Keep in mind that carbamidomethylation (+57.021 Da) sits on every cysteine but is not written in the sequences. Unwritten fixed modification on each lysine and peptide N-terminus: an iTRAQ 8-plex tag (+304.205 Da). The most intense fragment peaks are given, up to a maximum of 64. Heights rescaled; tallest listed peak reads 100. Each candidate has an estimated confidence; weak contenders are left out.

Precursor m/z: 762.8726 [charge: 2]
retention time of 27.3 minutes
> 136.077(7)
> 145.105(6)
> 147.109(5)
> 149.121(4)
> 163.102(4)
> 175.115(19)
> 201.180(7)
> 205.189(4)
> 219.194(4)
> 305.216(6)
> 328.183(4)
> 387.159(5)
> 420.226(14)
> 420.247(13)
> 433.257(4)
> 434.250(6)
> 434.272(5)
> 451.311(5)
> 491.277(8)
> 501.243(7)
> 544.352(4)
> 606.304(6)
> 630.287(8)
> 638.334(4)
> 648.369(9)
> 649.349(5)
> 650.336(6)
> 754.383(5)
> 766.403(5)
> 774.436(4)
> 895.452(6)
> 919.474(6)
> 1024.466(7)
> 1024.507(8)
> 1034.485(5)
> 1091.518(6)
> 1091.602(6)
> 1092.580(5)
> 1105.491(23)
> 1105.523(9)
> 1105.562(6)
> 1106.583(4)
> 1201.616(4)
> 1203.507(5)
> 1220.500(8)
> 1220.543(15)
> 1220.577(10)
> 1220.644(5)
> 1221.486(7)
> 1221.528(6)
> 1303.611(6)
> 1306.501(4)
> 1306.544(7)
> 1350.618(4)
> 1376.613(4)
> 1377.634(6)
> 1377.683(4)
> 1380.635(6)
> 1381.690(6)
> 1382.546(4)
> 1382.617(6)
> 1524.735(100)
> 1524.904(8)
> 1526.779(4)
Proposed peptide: DAFQEEYYR
Estimated confidence: very high
PTMs: only the fixed ones
Calculated mass: 1523.7199 Da
Precursor error: +7.0 ppm
Share of listed intensity explained: 22%
Cleavages seen: 7 of 8
Source protein: 1-acyl-sn-glycerol-3-phosphate acyltransferase delta (AGPAT4, A0ABI7ZSY2)
Protein's organism: Felis catus
Assigned peaks: {"136.077": "immonium Y", "175.115": "y1", "420.247": "b1", "491.277": "b2", "501.243": "y3", "630.287": "y4", "638.334": "b3", "766.403": "b4", "895.452": "b5", "1024.507": "b6", "1105.491": "y8", "1350.618": "b8"}

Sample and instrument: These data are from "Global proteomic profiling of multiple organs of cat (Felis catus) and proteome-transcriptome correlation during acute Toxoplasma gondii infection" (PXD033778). Species sampled: Felis catus. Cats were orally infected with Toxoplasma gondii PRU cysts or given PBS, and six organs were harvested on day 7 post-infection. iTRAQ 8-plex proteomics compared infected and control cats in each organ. Sample details: time: 7 days post-infection. The peptides come from proteins digested with trypsin. MS instrument: TripleTOF 5600.